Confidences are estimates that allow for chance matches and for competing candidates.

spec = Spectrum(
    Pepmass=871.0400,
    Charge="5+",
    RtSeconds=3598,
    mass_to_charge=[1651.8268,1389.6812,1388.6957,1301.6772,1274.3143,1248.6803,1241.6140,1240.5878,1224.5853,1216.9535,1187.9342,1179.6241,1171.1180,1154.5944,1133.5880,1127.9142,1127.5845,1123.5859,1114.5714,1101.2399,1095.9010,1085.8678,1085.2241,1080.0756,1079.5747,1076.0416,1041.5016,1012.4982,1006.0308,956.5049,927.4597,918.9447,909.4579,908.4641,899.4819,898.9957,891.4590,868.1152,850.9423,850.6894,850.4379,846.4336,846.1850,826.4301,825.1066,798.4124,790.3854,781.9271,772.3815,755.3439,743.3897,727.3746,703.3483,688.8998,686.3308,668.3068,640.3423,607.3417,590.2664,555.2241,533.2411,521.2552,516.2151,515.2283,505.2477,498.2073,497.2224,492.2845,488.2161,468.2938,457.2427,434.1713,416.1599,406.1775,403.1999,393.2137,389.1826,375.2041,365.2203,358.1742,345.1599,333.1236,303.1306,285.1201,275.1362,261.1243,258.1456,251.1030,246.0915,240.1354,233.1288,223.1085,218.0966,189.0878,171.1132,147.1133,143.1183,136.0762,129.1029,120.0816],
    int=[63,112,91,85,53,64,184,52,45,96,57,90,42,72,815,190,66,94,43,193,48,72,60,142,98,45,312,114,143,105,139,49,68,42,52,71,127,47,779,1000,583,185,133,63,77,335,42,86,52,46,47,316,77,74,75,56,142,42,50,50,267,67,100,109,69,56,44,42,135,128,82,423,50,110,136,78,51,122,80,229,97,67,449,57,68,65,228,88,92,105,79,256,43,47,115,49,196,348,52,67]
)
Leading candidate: TSNMVGLSYPPAVIEALKDVDKWSFDVFSLNEASGDHALK - 0.99
Precursor mass error: +2.7 ppm | Matched intensity: 55% | Source protein: Dual specificity calcium/calmodulin-dependent 3',5'-cyclic nucleotide phosphodiesterase 1C (PDE1C, Q14123) | Residues: 147-186 | Taxon: Homo sapiens
Assignments:
  147.1133 y1
  468.2938 y4
  640.3423 y6
  727.3746 y7
  798.4124 y8
  927.4597 y9
  1041.5016 y10
  521.2552 y10^2
  1154.5944 y11
  1241.6140 y12
  1388.6957 y13
  918.9447 y17^2
  1076.0416 y19^2
  1240.5878 y22^2
  1101.2399 y30^3
  1133.5880 y31^3
  1187.9342 y32^3
  1216.9535 y33^3
  189.0878 b2
  303.1306 b3
  434.1713 b4
  533.2411 b5
  590.2664 b6
  703.3483 b7
  790.3854 b8
  1301.6772 b24^2
  868.1152 b24^3
  129.1029 y1-18
  909.4579 y9-18
  1224.5853 y12-17
  285.1201 b3-18
  416.1599 b4-18
  515.2283 b5-18
  516.2151 b5-17
  686.3308 b7-17
  275.1362 a3
  406.1775 a4
  505.2477 a5
  143.1183 internal-GL-28
  171.1132 internal-GL
  218.0966 internal-NM-28
  223.1085 internal-SY-28
  233.1288 internal-YP-28
  240.1354 internal-GLS-18
  246.0915 internal-NM
  251.1030 internal-SY
  258.1456 internal-GLS
  261.1243 internal-YP
  333.1236 internal-SNM
  345.1599 internal-NMV
  365.2203 internal-PPAV
  120.0816 Imm-F
  136.0762 Imm-Y

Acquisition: This sample is of Homo sapiens origin. The digesting enzyme was trypsin. Ions fragmented via HCD.